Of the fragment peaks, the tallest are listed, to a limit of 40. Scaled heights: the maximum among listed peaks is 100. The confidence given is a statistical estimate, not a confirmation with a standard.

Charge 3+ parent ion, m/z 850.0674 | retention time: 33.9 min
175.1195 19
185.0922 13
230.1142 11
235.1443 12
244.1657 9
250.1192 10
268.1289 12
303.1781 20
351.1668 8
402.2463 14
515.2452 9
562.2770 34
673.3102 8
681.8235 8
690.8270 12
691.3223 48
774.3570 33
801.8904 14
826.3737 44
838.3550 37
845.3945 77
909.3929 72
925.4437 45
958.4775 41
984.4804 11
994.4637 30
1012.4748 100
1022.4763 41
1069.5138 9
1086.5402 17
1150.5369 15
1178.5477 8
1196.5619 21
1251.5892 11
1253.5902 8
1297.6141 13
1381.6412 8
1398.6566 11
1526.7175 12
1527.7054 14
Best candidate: VYYREDVSPSTTQLAM(+15.99)EC(+57.02)VQR, 99%
Chemical formula: C107H170N30O38S2
Calculated monoisotopic mass: 2547.1734 Da
Mass error: +2.7 ppm
Explained intensity: 90%
Observed mass: 2547.180 Da
Annotated peaks:
175.12: y1+
303.18: y2+
402.25: y3+
562.28: y4+
691.32: y5+
838.36: y6+
909.39: y7+
1022.48: y8+
1150.54: y9+
1251.59: y10+
826.37: b6+
925.44: b7+
1012.47: b8+
1196.56: b10+
1297.61: b11+
1398.66: b12+
1526.72: b13+
673.31: y5-H2O+
774.36: y6-CH4SO+
845.39: y7-CH4SO+
958.48: y8-CH4SO+
1086.54: y9-CH4SO+
994.46: b8-H2O+
1178.55: b10-H2O+
1381.64: b12-NH3+
690.83: b12-H2O++
235.14: a2+
984.48: a8+
185.09: SP internal
230.11: TQ internal
515.25: PSTTQ internal

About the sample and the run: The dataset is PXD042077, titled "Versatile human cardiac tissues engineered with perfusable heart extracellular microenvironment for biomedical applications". This one is from Sus scrofa domesticus. Experimental condition: material: decellularized heart extracellular matrix hydrogel. The protease used was trypsin. The mass spectrometer used was Q Exactive HF, with HCD as the fragmentation method.